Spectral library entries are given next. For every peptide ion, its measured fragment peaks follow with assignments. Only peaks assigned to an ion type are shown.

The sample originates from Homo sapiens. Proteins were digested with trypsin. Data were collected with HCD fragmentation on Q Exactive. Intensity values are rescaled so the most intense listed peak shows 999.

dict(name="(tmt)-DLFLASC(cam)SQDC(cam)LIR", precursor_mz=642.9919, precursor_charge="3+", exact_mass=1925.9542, peak_list=[(120.081, 156, "immonium F"), (133.043, 96, "immonium C(cam)"), (158.092, 40, "y1-17"), (175.119, 319, "y1"), (216.098, 44, "internal SQ"), (220.075, 30, "internal SC(cam)-28"), (230.170, 156, "tag ion"), (248.070, 60, "internal SC(cam)"), (271.176, 53, "y2-17"), (276.065, 39, "internal DC(cam)"), (288.203, 91, "y2"), (331.125, 33, "internal SQD"), (345.197, 254, "b1"), (401.287, 61, "y3"), (430.287, 116, "a2"), (458.281, 437, "b2"), (544.291, 31, "y4-17"), (561.318, 288, "y4"), (577.355, 161, "a3"), (605.350, 999, "b3"), (676.345, 161, "y5"), (690.442, 82, "a4"), (718.434, 583, "b4"), (787.378, 77, "y6-17"), (789.471, 174, "b5"), (804.405, 106, "y6"), (858.493, 70, "b6-18"), (876.507, 49, "b6"), (891.436, 267, "y7"), (1051.459, 65, "y8"), (1138.498, 105, "y9"), (1209.534, 33, "y10")])
Estimated probability: 99%

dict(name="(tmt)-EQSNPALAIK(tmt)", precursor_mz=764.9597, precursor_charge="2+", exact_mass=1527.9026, peak_list=[(230.170, 999, "tag ion"), (331.217, 137, "a1"), (359.213, 404, "b1"), (376.275, 504, "y1"), (487.272, 69, "b2"), (560.396, 284, "y3"), (574.303, 91, "b3"), (660.353, 111, "a4"), (673.483, 73, "y4"), (688.345, 256, "b4"), (841.569, 263, "y6"), (856.436, 238, "b6"), (969.519, 132, "b7"), (1040.553, 113, "b8")])
Estimated probability: 99%

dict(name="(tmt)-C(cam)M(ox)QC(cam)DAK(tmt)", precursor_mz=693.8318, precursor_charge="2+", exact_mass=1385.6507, peak_list=[(230.170, 510, "tag ion"), (362.205, 115, "a1"), (376.275, 150, "y1"), (390.202, 288, "b1"), (447.313, 560, "y2"), (562.338, 91, "y3"), (661.834, 999, "parent-64^2+"), (876.355, 192, "b5-64")])
Estimated probability: 98%

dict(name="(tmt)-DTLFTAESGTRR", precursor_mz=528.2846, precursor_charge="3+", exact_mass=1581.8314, peak_list=[(120.081, 752, "immonium F"), (175.119, 563, "y1"), (230.170, 935, "tag ion"), (288.664, 401, "y5^2+"), (345.197, 205, "b1"), (418.248, 129, "a2"), (430.711, 148, "y8-17^2+"), (446.244, 636, "b2"), (531.334, 198, "a3"), (559.292, 261, "y5-17"), (559.329, 999, "b3"), (576.319, 124, "y5"), (619.826, 124, "y11^2+"), (688.338, 180, "y6-17"), (706.397, 439, "b4"), (759.374, 179, "y7-17"), (789.433, 233, "b5-18"), (807.442, 148, "b5"), (860.415, 159, "y8-17")])
Estimated probability: 99%